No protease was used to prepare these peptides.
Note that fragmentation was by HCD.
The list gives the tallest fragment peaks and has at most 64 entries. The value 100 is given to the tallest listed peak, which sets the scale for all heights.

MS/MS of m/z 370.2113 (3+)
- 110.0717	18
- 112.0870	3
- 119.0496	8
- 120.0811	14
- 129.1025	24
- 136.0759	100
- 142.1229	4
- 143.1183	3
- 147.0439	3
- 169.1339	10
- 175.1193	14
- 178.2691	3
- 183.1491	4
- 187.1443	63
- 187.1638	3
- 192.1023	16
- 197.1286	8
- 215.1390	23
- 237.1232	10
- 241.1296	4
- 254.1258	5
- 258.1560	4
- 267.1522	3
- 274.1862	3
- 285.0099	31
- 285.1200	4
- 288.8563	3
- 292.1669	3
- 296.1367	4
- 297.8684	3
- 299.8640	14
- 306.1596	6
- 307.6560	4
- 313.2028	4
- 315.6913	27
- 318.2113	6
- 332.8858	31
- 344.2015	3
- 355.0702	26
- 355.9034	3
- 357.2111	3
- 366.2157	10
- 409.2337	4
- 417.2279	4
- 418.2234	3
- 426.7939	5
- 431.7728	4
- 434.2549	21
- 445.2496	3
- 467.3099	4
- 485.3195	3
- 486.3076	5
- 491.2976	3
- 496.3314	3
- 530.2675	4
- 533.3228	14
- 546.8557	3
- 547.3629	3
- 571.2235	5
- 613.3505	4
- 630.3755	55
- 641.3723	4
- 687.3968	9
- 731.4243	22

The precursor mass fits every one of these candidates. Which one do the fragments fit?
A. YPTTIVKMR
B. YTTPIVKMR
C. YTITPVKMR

YTITPVKMR, listed as C. Ion matches (b and y): 4 for A, 4 for B and 8 for C.

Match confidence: almost certain, 99%
Fragment ions: 112.09 -> imm(R-NH3), 136.08 -> imm(Y), 169.13 -> internal PV-CO, 175.12 -> y1+, 187.14 -> internal TI-CO, 197.13 -> internal PV, 215.14 -> internal TI, 237.12 -> a2+, 306.16 -> y2+, 315.69 -> y5++, 357.21 -> y6-H2O++, 366.22 -> y6++, 417.23 -> y3-NH3+, 434.25 -> y3+, 533.32 -> y4+, 613.35 -> y5-NH3+, 630.38 -> y5+, 731.42 -> y6+